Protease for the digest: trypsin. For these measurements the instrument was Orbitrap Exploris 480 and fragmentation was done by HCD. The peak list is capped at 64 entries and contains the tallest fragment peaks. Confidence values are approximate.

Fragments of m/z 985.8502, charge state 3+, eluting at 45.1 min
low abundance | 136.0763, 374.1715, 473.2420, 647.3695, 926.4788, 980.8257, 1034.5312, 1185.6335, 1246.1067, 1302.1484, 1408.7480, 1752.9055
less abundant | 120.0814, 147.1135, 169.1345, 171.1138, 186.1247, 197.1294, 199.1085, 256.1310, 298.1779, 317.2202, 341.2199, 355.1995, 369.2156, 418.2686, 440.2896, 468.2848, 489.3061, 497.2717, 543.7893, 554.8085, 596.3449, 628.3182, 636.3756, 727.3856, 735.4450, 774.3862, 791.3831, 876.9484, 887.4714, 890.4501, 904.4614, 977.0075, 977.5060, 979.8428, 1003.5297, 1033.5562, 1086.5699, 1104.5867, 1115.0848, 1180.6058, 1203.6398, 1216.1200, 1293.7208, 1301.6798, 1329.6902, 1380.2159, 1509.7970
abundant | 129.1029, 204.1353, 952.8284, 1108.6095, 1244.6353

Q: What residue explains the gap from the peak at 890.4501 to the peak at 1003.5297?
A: The gap comes to 113.0796. The residue that fits is leucine or isoleucine (L/I), residue mass 113.0841.

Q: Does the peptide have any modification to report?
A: No modification to report.

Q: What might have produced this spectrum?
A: VPTGLGAMYLTVNETDGKPFEVFATIGK
ID confidence: 95%

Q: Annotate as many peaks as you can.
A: y1 +K 147.11 | y2 +G 204.14 | y3 +I 317.22 | y4 +T 418.27 | y5 +A 489.31 | y6 +F 636.38 | y7 +V 735.45 | y10 +PFE 1108.61 | y10^2 554.81 | y12 +GK 1293.72 | y12^2 647.37 | y13 +D 1408.75 | y14 +T 1509.80 | y16 +NE 1752.91 | y16^2 876.95 | y17^2 +V 926.48 | y18^2 +T 977.01 | y19^2 +L 1033.56 | y20^2 +Y 1115.08 | y21^2 +M 1180.61 | y22^2 +A 1216.12 | y23^2 +G 1244.64 | y25^2 +GL 1329.69 | y26^2 +T 1380.22 | y27^3 +P 952.83 | b2 +VP 197.13 | b3 +T 298.18 | b4 +G 355.20 | b5 +L 468.28 | b7 +GA 596.34 | b8 +M 727.39 | b9 +Y 890.45 | b10 +L 1003.53 | b11 +T 1104.59 | b12 +V 1203.64 | y1-H2O 129.10 | y2-H2O 186.12 | y9-H2O^2 497.27 | b11-H2O 1086.57 | b12-H2O 1185.63 | a2 169.13 | a5 440.29 | parent-H2O^3 979.84 | GL internal 171.11 | PT internal 199.11 | PTG internal 256.13 | PTGL internal 369.22 | PFE internal 374.17 | PFEV internal 473.24 | F immonium 120.08 | Y immonium 136.08 | y18^2 13C 977.51